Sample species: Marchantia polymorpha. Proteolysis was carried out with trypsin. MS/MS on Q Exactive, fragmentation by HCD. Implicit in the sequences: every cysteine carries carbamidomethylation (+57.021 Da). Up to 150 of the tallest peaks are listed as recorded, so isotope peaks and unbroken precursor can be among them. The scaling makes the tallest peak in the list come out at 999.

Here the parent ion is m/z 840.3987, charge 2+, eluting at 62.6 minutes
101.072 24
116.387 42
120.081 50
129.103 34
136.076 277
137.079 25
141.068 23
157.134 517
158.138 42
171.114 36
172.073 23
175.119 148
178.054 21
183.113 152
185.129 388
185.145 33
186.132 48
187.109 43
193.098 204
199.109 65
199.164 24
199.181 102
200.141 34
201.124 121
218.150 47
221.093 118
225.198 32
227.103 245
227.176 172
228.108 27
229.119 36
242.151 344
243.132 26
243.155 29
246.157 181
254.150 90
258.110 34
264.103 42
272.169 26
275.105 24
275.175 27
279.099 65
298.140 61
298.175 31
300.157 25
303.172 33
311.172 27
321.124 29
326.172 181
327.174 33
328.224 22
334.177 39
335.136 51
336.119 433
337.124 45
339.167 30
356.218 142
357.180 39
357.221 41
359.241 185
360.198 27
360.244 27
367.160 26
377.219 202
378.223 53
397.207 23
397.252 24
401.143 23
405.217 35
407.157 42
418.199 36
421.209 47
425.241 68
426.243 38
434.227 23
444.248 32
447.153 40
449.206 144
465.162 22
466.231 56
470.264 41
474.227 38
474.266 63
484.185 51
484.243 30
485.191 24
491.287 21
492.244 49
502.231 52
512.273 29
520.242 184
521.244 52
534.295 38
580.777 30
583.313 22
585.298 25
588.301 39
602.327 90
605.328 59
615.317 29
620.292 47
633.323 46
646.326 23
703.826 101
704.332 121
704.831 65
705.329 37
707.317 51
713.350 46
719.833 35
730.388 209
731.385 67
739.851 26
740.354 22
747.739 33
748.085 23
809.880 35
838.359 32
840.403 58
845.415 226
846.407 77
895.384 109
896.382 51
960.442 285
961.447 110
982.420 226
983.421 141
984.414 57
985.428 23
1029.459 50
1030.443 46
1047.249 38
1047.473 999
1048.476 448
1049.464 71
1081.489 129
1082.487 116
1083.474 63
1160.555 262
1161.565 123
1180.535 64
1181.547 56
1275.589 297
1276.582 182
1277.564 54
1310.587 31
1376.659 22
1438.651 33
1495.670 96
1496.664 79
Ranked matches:
* ALGYDISDDQQDIAR, 0.99
Elemental formula: C70H110N20O28 | Monoisotopic mass: 1678.7798 Da | Precursor error: +1.8 ppm | Bonds covered: 13 of 14 | Specificity: one end was not made by the enzyme
What each peak is: 175.119 y1 | 246.157 y2 | 359.241 y3 | 474.266 y4 | 602.327 y5 | 730.388 y6 | 845.415 y7 | 960.442 y8 | 1047.473 y9 | 1160.555 y10 | 580.777 y10²⁺ | 1275.589 y11 | 1438.651 y12 | 719.833 y12²⁺ | 1495.670 y13 | 185.129 b2 | 242.151 b3 | 405.217 b4 | 520.242 b5 | 633.323 b6 | 585.298 y5-NH3 | 1029.459 y9-H2O | 1030.443 y9-NH3 | 502.231 b5-H2O | 615.317 b6-H2O | 157.134 a2 | 377.219 a4 | 492.244 a5 | 605.328 a6 | 840.403 precursor²⁺ | 171.114 int LG | 183.113 int IS-H2O | 193.098 int GY-CO | 201.124 int IS | 221.093 int GY | 229.119 int DI | 279.099 int YD | 300.157 int DIA | 334.177 int LGY | 336.119 int GYD | 357.180 int QDI | 449.206 int LGYD | 101.072 imm Q | 136.076 imm Y | 137.079 imm Y M+1 | 158.138 a2 M+1 | 186.132 b2 M+1 | 243.155 b3 M+1 | 337.124 int GYD M+1 | 360.244 y3 M+1 | 378.223 a4 M+1 | 521.244 b5 M+1 | 731.385 y6 M+1 | 961.447 y8 M+1 | 1048.476 y9 M+1 | 1161.565 y10 M+1 | 1276.582 y11 M+1 | 1496.664 y13 M+1